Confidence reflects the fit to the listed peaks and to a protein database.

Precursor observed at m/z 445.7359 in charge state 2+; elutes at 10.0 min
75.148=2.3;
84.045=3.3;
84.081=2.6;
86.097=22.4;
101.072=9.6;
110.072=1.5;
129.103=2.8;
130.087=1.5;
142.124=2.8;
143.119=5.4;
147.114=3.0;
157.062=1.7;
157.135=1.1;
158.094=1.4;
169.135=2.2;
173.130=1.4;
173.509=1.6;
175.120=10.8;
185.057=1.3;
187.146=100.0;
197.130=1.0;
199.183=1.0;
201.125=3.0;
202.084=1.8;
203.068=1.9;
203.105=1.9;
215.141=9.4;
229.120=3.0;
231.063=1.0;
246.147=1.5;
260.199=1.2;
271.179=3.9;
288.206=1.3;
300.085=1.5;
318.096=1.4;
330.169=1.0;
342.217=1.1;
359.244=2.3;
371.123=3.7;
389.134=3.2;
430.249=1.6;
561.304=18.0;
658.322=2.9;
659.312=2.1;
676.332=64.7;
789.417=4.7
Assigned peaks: 175.120 y1 +R; 288.206 y2 +I; 359.244 y3 +A; 561.304 y5 +DS; 676.332 y6 +D; 789.417 y7 +L; 215.141 b2 +TL; 330.169 b3 +D; 158.094 y1-NH3; 271.179 y2-NH3; 342.217 y3-NH3; 658.322 y6-H2O; 659.312 y6-NH3; 197.130 b2-H2O; 187.146 a2; 185.057 int DS-H2O; 201.125 int LD-CO; 203.068 int DS; 229.120 int LD; 231.063 int DD; 300.085 int DDS-H2O; 318.096 int DDS; 389.134 int DDSA; 86.097 L/I immonium
ID: TLDDSAIR
Probability correct: 99%
Modifications: none
Calculated monoisotopic mass: 889.4505 Da
Explained intensity: 83%
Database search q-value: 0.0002
Stretches of unproven order: D4-S5

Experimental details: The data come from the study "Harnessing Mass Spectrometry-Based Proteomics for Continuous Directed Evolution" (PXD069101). This one is from Saccharomyces cerevisiae. The sample: method: nano C18 LC, Orbitrap Fusion DDA, label-free. The peptides result from digestion with trypsin. The fragments were produced by HCD.